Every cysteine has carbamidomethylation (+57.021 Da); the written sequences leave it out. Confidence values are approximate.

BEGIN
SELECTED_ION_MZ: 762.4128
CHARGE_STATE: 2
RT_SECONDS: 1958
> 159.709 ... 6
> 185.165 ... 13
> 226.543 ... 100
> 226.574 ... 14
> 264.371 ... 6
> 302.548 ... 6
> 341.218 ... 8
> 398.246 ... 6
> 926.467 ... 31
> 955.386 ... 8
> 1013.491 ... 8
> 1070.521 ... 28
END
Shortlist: {"IVGALGSPSSSPQPAR": 0.90}
Formula: C65H110N20O22 | Monoisotopic mass: 1522.8104 Da | Precursor error: +0.5 ppm | Explained intensity: 38% | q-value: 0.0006 | Source protein: Cytoplasmic protein (FOMPIDRAFT_1117985, S8EHG4) | Order not fixed by the main ion series: I1-A4, P8-R16
Peak identities: 926.47: y9+, 1013.49: y10+ +S, 1070.52: y11+ +G, 341.22: b4+, 185.17: a2+

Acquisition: Taxon: Fomitopsis pinicola. Proteins were subjected to digestion with trypsin. Instrument | Orbitrap Exploris 480.